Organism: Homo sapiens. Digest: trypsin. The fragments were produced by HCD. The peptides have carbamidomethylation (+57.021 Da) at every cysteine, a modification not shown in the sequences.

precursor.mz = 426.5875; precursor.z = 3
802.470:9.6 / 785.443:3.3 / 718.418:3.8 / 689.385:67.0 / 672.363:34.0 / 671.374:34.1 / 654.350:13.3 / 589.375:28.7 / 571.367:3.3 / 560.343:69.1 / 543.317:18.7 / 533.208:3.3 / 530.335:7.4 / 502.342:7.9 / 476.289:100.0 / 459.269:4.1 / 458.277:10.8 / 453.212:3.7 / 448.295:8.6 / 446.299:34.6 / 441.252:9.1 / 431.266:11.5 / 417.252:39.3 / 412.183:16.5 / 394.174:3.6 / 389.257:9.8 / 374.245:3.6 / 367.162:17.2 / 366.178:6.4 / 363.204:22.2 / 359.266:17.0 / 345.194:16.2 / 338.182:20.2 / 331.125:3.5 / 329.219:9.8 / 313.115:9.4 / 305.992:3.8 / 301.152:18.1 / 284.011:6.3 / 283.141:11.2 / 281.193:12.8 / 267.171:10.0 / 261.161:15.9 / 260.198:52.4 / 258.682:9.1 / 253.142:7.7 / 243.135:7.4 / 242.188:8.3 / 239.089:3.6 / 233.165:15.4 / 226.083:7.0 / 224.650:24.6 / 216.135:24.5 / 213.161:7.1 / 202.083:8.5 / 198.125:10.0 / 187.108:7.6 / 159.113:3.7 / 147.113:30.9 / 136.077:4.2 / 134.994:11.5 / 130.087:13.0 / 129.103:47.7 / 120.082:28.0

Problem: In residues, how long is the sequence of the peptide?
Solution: Peptide length = 11 residues.

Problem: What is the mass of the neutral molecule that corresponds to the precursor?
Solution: Neutral mass = 3 × (m/z − 1.00728) = 1276.741 Da.

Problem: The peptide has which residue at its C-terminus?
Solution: Lysine, written K.

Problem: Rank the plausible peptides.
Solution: SKFLLENSVLK
Conf.: 99%
Also possible: n/a

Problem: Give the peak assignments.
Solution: 120.08 is imm. F, 129.10 is y1-H2O, 130.09 is y1-NH3, 147.11 is y1, 159.11 is internal SV-CO, 187.11 is internal SV, 198.13 is b2-H2O, 202.08 is internal NS, 213.16 is internal VL, 216.14 is b2, 233.17 is internal FL-CO, 242.19 is y2-H2O, 243.14 is internal LE, 260.20 is y2, 261.16 is internal FL, 283.14 is internal NSV-H2O, 301.15 is internal NSV, 313.12 is internal ENS-H2O, 331.13 is internal ENS, 345.19 is y6^2, 359.27 is y3, 363.20 is b3, 374.25 is internal FLL, 389.26 is internal KFL, 446.30 is y4, 448.30 is a4, 458.28 is y8^2, 476.29 is b4, 502.34 is internal KFLL, 543.32 is y5-NH3, 560.34 is y5, 571.37 is b5-H2O, 589.38 is b5, 671.37 is y6-H2O, 672.36 is y6-NH3, 689.39 is y6, 718.42 is b6, 785.44 is y7-NH3, 802.47 is y7

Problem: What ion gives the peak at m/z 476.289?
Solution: m/z 476.289 is due to b4, that is, the first 4 residues (SKFL), charge 1+.

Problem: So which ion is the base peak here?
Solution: Peak at m/z 476.289, assigned b4: the first 4 residues (SKFL), charge 1+.

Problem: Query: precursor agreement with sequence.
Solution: Since the calculated m/z is 426.5870, the error works out to +1.2 ppm.